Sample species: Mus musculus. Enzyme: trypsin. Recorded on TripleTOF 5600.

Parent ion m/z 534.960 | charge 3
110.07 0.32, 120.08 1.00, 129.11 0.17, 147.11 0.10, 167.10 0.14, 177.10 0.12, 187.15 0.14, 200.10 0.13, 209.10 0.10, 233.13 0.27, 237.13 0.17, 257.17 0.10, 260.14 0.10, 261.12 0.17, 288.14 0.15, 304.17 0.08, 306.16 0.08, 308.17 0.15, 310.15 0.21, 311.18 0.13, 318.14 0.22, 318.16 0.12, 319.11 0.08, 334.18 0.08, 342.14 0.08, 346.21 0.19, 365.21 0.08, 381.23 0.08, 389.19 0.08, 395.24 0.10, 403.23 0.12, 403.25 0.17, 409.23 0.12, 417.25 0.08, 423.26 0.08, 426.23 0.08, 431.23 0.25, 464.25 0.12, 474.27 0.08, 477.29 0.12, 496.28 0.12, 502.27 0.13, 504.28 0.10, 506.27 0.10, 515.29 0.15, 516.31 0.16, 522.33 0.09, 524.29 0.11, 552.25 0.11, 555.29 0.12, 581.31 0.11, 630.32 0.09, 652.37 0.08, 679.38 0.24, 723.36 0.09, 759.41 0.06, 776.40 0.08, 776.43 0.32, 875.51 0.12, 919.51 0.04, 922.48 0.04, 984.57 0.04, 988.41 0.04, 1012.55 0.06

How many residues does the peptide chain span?
15 amino acid residues.

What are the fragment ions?
110.07,H immonium
147.11,y1
177.10,a2
288.14,b3-H2O
310.15,int TAH
318.14,int PYG
334.18,int YGI
346.21,y3
502.27,b5-H2O
516.31,y5
630.32,int PYGIAQ
679.38,y6
759.41,y7-NH3
776.43,y7
875.51,y8
1012.55,y9

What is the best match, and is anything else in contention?
FGTITAHVPYGIAQK
Estimated confidence: 99%

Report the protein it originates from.
Cytosolic 5'-nucleotidase 1B (Nt5c1b, Q91YE9), residues 557 to 571.

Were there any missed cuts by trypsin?
Zero missed sites.

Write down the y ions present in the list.
y1, y3, y5, y6, y7, y8 and y9.

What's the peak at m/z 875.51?
Peak m/z 875.51 -> y8: the last 8 residues (VPYGIAQK), charge 1+.